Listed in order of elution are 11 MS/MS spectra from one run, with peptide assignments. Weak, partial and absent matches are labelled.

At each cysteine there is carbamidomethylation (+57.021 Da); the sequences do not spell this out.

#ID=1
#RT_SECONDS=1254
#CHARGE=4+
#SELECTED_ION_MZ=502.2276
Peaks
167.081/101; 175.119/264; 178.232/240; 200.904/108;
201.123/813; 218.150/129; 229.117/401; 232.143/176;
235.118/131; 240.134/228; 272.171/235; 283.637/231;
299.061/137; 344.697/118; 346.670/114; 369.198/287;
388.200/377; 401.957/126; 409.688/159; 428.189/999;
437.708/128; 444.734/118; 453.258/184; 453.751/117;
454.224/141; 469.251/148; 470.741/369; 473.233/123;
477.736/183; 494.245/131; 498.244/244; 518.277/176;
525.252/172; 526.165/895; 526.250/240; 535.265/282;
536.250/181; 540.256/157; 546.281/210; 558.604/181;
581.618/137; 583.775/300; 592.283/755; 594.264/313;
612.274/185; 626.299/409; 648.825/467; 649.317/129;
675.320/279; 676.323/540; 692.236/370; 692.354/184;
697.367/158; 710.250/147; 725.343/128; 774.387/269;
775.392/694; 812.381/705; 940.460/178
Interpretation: RS(ph)SDPSLNEKWQEHGR [moderate]; RSS(ph)DPSLNEKWQEHGR [very weak]
The doubt is over which residue is modified.
Taxon: Mus musculus
Fragment assignments for the first candidate:
y1	175.119
internal-SL	201.123
y2	232.143
y3	369.198
b4-H3PO4	428.189
y7²⁺	470.741
p-H3PO4⁴⁺	477.736
y12³⁺	494.245
y4	498.244
b4	526.165
y8-H2O²⁺	526.250
y8²⁺	535.265
y9-NH3²⁺	583.775
y9²⁺	592.283
b6-H3PO4	612.274
y5	626.299
y10²⁺	648.825
b6-H2O	692.236
b6	710.250
y6	812.381

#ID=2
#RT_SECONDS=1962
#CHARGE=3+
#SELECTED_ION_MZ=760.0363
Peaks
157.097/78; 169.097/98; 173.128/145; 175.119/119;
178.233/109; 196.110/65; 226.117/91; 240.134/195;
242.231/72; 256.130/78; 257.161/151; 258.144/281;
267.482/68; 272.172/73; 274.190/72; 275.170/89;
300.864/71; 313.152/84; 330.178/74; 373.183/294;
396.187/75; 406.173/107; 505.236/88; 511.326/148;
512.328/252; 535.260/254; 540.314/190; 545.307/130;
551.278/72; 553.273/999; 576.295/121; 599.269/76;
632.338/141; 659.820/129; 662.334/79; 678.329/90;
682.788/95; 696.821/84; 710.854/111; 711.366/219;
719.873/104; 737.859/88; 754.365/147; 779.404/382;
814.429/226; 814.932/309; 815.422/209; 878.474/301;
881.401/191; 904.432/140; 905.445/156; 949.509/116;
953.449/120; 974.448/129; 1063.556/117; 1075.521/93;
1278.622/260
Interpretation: ESRPT(ph)PPKGANNAVFSGNVQK [strong]
Elemental formula: C94H153N30O34P | Calculated mass: 2277.0903 Da | Taxon: Mus musculus
Fragment assignments:
y2-H2O	257.161
y2-NH3	258.144
y2	275.170
b3	373.183
internal-FSGN	406.173
y5	545.307
b5-H3PO4	553.273
b11-H2O²⁺	599.269
y6	632.338
p-NH3³⁺	754.365
y7	779.404
y16²⁺	814.429
y16²⁺+i	814.932
y8	878.474
y9	949.509
y10	1063.556

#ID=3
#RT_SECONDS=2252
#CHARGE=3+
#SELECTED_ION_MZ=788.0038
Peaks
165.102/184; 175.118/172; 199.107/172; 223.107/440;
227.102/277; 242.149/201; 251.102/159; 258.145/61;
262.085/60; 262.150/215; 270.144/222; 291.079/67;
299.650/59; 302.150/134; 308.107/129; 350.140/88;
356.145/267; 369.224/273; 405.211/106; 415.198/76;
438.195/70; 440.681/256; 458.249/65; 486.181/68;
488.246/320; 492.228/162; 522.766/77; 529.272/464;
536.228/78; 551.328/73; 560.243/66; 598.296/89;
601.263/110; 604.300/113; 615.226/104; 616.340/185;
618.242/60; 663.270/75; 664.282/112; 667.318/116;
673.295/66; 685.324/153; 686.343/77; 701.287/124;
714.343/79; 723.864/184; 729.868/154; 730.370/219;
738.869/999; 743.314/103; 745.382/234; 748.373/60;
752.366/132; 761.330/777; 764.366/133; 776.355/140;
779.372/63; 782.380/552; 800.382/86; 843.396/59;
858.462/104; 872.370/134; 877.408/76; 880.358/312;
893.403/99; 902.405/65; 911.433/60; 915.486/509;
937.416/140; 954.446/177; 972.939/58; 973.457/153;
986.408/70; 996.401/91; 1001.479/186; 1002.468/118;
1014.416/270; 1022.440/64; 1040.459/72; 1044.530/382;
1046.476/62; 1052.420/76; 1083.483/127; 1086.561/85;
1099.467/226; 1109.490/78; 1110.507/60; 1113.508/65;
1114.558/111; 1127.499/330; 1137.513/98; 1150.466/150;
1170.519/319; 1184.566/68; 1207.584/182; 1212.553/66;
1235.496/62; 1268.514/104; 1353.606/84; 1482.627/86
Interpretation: ATFAGGS(ph)RDGVITCQPGDSEEK [strong]
Elemental formula: C93H149N28O40PS | Calculated mass: 2360.9944 Da | Taxon: Mus musculus
Fragment assignments:
y2-H2O	258.145
b3-H2O	302.150
y4	492.228
y6	664.282
y12-NH3²⁺	673.295
b8-H3PO4	730.370
y7-H2O	743.314
y7	761.330
y8-NH3	872.370
b10-H3PO4	902.405
y18-H3PO4²⁺	937.416
y19-H3PO4²⁺	972.939
y18²⁺	986.408
b11-H3PO4	1001.479
y20-H3PO4²⁺	1046.476
b11	1099.467
b12-H3PO4	1114.558
y10	1150.466

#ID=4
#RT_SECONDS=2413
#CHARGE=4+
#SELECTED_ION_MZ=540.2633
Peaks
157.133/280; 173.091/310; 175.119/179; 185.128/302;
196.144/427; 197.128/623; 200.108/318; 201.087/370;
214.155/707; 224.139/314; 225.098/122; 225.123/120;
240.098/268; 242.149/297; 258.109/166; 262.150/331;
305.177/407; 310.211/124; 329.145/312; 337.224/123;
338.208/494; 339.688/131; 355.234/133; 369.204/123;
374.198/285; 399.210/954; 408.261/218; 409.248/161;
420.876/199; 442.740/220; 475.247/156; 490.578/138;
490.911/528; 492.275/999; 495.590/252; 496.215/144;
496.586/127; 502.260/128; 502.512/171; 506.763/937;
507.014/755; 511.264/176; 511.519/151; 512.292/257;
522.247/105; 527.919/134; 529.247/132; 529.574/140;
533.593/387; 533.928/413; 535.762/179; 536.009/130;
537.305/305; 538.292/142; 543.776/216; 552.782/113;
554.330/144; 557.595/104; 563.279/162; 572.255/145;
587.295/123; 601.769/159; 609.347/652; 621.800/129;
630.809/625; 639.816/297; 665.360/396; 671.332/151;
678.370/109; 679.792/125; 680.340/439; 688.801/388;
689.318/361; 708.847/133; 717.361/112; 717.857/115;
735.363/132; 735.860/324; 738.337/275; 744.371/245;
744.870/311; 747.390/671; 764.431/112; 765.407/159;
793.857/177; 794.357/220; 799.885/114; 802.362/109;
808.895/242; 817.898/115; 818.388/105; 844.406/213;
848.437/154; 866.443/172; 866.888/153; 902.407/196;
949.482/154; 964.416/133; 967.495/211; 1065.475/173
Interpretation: QLLAEQVSSHTTSS(ph)PLHSR [strong]
Elemental formula: C87H145N28O34P | Calculated mass: 2157.0216 Da | Taxon: Mus musculus
Fragment assignments:
y1	175.119
y3²⁺	200.108
a2	214.155
b2-H2O	224.139
b2-NH3	225.123
b2	242.149
y2	262.150
y5²⁺	305.177
internal-AEQ	329.145
b3-H2O	337.224
b3-NH3	338.208
y6-H3PO4²⁺	339.688
b3	355.234
y3	399.210
b4-H2O	408.261
b4-NH3	409.248
y4	512.292
p-H2O⁴⁺	535.762
p-NH3⁴⁺	536.009
b5-H2O	537.305
b5-NH3	538.292
y10-H3PO4²⁺	552.782
y10²⁺	601.769
y5	609.347
b12-NH3²⁺	639.816
b6-H2O	665.360
y6-H3PO4	678.370
y12-H2O²⁺	679.792
y12²⁺	688.801
y13²⁺	738.337
b7-H2O	764.431
b7-NH3	765.407
y14-NH3²⁺	793.857
y14-NH3²⁺+i	794.357
y14²⁺	802.362
y15-H3PO4²⁺	817.898
y8-H3PO4	866.443
y15²⁺	866.888
y16²⁺	902.407
y8	964.416
y9-H3PO4	967.495
y9	1065.475

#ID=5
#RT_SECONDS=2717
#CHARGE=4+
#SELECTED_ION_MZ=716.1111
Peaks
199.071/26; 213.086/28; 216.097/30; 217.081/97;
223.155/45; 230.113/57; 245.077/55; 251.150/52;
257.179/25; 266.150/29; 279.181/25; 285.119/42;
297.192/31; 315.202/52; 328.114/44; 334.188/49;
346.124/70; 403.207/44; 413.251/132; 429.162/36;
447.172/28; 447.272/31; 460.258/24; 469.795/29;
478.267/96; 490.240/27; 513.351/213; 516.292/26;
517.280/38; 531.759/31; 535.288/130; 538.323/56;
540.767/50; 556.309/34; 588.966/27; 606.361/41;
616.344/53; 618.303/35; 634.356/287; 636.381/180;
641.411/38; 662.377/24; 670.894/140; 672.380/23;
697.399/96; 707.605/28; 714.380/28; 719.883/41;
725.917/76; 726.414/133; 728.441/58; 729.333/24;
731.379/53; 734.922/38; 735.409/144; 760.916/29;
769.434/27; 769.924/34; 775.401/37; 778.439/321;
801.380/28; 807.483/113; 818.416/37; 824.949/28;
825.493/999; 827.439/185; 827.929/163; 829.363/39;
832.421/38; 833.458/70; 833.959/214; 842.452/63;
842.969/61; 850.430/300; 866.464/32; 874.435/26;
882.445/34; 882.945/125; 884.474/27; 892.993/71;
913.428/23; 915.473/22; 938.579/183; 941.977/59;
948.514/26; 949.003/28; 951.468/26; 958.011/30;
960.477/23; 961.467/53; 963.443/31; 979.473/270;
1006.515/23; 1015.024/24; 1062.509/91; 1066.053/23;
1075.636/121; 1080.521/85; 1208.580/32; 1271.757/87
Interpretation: KSVYGVTDETQSQS(ph)PVHIPSQPIRK [very strong]
Elemental formula: C121H198N35O43P | Calculated mass: 2860.4120 Da | Taxon: Mus musculus
Fragment assignments:
internal-TD-H2O	199.071
internal-QS	216.097
internal-TD	217.081
internal-HI-CO	223.155
internal-TQ	230.113
internal-DE	245.077
internal-HI	251.150
y4²⁺	257.179
b3-H2O	297.192
b3	315.202
internal-TDE-H2O	328.114
internal-PVH	334.188
internal-TDE	346.124
y7²⁺	413.251
internal-TDET	447.172
internal-PVHI	447.272
b4-H2O	460.258
y8²⁺	469.795
b4	478.267
b9²⁺	490.240
y4	513.351
b5-H2O	517.280
b10-H2O²⁺	531.759
b5	535.288
y9²⁺	538.323
b10²⁺	540.767
a6	606.361
b6-H2O	616.344
b6	634.356
y11²⁺	636.381
y5	641.411
y12-H3PO4²⁺	670.894
y12²⁺	719.883
y6	728.441
y13-H3PO4²⁺	734.922
b7	735.409
y13-NH3²⁺	775.401
y14-H3PO4²⁺	778.439
y7-H2O	807.483
y14-H2O²⁺	818.416
y7	825.493
b8-H2O	832.421
b8	850.430
y15-H2O²⁺	882.445
y15-NH3²⁺	882.945
y16-H3PO4²⁺	892.993
y8	938.579
y16²⁺	941.977
b9-H2O	961.467
b9	979.473
y18-H3PO4²⁺	1015.024
b10-H2O	1062.509
y9	1075.636
b10	1080.521
b11	1208.580
y11	1271.757

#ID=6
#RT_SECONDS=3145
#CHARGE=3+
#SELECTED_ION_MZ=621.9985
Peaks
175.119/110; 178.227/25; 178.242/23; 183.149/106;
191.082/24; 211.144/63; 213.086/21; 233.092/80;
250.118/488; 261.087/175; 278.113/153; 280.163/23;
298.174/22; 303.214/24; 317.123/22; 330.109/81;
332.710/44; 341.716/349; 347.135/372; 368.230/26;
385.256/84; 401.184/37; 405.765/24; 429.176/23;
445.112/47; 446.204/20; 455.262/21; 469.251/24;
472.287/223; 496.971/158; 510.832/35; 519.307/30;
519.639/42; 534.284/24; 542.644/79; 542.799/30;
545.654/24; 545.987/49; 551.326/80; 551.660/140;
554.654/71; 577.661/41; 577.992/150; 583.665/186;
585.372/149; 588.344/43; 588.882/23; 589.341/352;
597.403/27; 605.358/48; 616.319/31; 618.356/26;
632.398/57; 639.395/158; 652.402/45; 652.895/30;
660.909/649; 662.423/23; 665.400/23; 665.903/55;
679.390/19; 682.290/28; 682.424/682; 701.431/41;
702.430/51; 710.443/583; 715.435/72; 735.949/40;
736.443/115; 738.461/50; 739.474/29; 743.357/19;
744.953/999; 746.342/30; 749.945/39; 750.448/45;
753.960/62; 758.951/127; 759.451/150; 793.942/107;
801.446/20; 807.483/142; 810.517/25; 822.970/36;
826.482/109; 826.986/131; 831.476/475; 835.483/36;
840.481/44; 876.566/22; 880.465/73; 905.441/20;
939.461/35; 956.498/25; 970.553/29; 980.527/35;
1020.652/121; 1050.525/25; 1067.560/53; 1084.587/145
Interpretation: NYS(ph)VGSRPLKPLSPLR [very strong]
Elemental formula: C80H135N24O25P | Calculated mass: 1862.9768 Da | Taxon: Mus musculus
Fragment assignments:
y1	175.119
internal-PL-CO	183.149
internal-PL	211.144
a2	250.118
b2-NH3	261.087
b2	278.113
internal-PLS-H2O	280.163
internal-PLS	298.174
y6-H2O²⁺	332.710
y6²⁺	341.716
b3-H3PO4	347.135
y3-NH3	368.230
y3	385.256
y7²⁺	405.765
b3	445.112
b4-H3PO4	446.204
y4-NH3	455.262
y4	472.287
y9²⁺	510.832
b10-H3PO4²⁺	542.799
y5	585.372
y10²⁺	588.882
p-H3PO4³⁺	589.341
p-NH3³⁺	616.319
y11²⁺	632.398
y12²⁺	660.909
y6-NH3	665.400
y6	682.424
y13-H2O²⁺	701.431
y13²⁺	710.443
y14-H3PO4²⁺	744.953
y14²⁺	793.942
y7	810.517
y15-H3PO4²⁺	826.482
y15-H3PO4²⁺+i	826.986
b9-H3PO4	956.498
y9	1020.652
b10-H3PO4	1084.587

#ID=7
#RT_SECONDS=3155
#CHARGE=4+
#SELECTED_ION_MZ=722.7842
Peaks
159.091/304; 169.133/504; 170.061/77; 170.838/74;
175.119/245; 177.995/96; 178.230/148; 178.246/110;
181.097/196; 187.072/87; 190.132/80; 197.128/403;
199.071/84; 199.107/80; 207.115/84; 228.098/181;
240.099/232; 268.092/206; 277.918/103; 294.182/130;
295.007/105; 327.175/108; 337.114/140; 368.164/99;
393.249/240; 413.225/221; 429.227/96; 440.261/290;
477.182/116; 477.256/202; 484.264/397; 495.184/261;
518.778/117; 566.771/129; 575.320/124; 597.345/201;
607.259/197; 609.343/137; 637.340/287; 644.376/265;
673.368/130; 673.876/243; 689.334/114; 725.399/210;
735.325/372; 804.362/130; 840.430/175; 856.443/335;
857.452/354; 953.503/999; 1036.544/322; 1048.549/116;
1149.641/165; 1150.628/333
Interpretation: WDS(ph)YENFNQHHEDS(ph)VDGALAHTR [weak]; WDS(ph)Y(ph)ENFNQHHEDSVDGALAHTR [very weak]; WDSY(ph)ENFNQHHEDS(ph)VDGALAHTR [very weak]
The doubt is over which residue is modified.
Taxon: Mus musculus
Fragment assignments for the first candidate:
imm W	159.091
y1	175.119
y3²⁺	207.115
y3	413.225
y4	484.264
y5	597.345
y7	725.399
y8	840.430

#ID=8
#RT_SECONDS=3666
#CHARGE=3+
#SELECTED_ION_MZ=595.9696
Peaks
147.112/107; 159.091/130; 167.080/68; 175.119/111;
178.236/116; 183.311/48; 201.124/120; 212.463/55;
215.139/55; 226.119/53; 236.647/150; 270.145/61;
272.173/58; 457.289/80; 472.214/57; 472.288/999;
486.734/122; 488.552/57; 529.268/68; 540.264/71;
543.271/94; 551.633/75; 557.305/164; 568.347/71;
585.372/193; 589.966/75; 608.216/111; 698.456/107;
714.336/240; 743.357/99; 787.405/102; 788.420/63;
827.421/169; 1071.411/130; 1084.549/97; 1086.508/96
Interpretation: QPAS(ph)LHGSTELLPLSR [weak]; QPASLHGS(ph)TELLPLSR [very weak]; QPASLHGST(ph)ELLPLSR [very weak]
The doubt is over which residue is modified.
Taxon: Mus musculus
Fragment assignments for the first candidate:
y1	175.119
internal-LS	201.124
b2	226.119
y4²⁺	236.647
y4	472.288
y5-NH3	568.347
y5	585.372
p-H2O³⁺	589.966
y6	698.456
b10-NH3	1071.411

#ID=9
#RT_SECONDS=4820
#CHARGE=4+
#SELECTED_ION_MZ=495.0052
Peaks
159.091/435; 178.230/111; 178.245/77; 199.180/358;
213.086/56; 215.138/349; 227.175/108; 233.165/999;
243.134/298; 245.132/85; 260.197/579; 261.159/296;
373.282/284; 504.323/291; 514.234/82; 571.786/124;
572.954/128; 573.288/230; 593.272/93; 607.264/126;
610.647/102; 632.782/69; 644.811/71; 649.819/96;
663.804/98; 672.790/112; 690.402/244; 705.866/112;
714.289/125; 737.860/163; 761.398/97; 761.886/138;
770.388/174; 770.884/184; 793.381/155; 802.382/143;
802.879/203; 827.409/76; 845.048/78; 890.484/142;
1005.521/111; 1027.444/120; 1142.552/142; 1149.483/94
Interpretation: FLLEM(ox)GKHDEAWMILK [very strong]
Elemental formula: C91H141N21O24S2 | Calculated mass: 1975.9900 Da | Taxon: Mus musculus
Fragment assignments:
imm W	159.091
internal-LL-CO	199.180
internal-LE-CO	215.138
internal-LL	227.175
a2	233.165
internal-LE	243.134
internal-MI	245.132
y2	260.197
b2	261.159
y3	373.282
y4	504.323
y9²⁺	571.786
y14³⁺	572.954
y14³⁺+i	573.288
y15³⁺	610.647
y5	690.402
y12-CH4SO²⁺	705.866
y12²⁺	737.860
y13-CH4SO²⁺	770.388
y13-CH4SO²⁺+i	770.884
y13-H2O²⁺	793.381
y13²⁺	802.382
y13²⁺+i	802.879
y7	890.484
y8	1005.521
y9	1142.552

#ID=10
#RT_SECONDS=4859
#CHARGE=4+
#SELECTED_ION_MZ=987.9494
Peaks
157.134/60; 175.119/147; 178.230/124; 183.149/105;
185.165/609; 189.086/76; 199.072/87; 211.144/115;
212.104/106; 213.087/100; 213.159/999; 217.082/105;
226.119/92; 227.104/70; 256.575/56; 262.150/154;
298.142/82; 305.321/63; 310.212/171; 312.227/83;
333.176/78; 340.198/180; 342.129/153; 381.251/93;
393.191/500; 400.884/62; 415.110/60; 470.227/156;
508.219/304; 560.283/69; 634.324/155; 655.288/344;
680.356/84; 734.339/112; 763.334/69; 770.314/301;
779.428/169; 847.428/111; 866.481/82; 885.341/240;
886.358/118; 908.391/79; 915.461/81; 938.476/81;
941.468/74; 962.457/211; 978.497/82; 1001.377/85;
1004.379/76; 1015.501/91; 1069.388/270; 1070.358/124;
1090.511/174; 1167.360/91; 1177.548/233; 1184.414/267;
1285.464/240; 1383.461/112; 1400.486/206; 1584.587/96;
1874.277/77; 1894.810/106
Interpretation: LVVPNKGYSSLDQSPDEKPLVALDTDS(ph)DDDFDMSR [strong]
Elemental formula: C165H259N42O66PS | Calculated mass: 3947.7660 Da | Taxon: Mus musculus
Fragment assignments:
y1	175.119
internal-PL-CO	183.149
a2	185.165
internal-DT-CO	189.086
internal-DT-H2O	199.072
internal-PL	211.144
internal-PN	212.104
internal-PD	213.087
b2	213.159
internal-DT	217.082
y2	262.150
internal-PLV	310.212
b3	312.227
internal-PNK	340.198
internal-PDE	342.129
internal-PLVA	381.251
y3	393.191
internal-PDEK	470.227
y4	508.219
internal-PNKGY	560.283
y5	655.288
y6	770.314
y7	885.341
y9-H3PO4	1069.388
y9	1167.360
y10-H3PO4	1184.414
y11-H3PO4	1285.464
y12-H3PO4	1400.486

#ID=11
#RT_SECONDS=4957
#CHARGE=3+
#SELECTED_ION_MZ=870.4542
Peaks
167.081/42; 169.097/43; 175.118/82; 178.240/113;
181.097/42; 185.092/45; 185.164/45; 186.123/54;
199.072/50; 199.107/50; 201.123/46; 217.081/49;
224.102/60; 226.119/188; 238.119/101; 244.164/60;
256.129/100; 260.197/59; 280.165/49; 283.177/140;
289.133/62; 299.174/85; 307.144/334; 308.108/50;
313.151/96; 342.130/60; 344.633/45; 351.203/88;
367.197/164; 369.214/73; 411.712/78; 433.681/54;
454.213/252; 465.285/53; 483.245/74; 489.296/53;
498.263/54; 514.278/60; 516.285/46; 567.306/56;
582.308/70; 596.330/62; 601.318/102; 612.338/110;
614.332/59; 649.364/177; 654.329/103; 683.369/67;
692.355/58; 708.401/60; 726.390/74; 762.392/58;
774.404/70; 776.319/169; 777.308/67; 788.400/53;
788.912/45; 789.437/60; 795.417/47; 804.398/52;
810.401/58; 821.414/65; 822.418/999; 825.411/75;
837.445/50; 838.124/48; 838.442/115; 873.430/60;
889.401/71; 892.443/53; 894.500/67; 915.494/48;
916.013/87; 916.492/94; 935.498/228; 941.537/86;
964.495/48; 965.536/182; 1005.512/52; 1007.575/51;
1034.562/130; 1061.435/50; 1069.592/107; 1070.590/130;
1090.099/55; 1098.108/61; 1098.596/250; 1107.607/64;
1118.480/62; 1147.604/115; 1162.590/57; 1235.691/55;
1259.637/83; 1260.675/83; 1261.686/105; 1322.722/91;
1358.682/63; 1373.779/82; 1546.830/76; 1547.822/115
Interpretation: STKPSLS(ph)PGKPQSSLVIPASLFCK [weak]; S(ph)TKPSLSPGKPQSSLVIPASLFCK [very weak]; STKPS(ph)LSPGKPQSSLVIPASLFCK [very weak]
The doubt is over which residue is modified.
Taxon: Mus musculus
Fragment assignments for the first candidate:
b4-NH3²⁺	199.107
internal-PAS-H2O	238.119
internal-PAS	256.129
internal-PGK	283.177
y2-H2O	289.133
b3-H2O	299.174
y2	307.144
internal-PQS	313.151
internal-IPAS	369.214
y7²⁺	411.712
y3	454.213
internal-PASLF	516.285
internal-PQSSLV	612.338
y5	654.329
b7-H3PO4	683.369
b15²⁺	788.400
y7	822.418
b9-H3PO4	837.445
y8	935.498
b10-H3PO4	965.536
y9	1034.562
y21-H3PO4²⁺	1098.108
y14	1546.830
y14+i	1547.822

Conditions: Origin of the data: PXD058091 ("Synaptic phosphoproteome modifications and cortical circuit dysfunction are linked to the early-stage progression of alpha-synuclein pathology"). The sample was taken from Mus musculus. Sample conditions: strain: C57; material: sensorimotor cortex homogenate; treatment: alpha-synuclein preformed fibrils; time: 3 months post-injection; extract: phosphopeptide enrichment (PolyMAC). Cleavage enzyme: trypsin. Fragmentation by HCD; spectra measured on Orbitrap Fusion Lumos.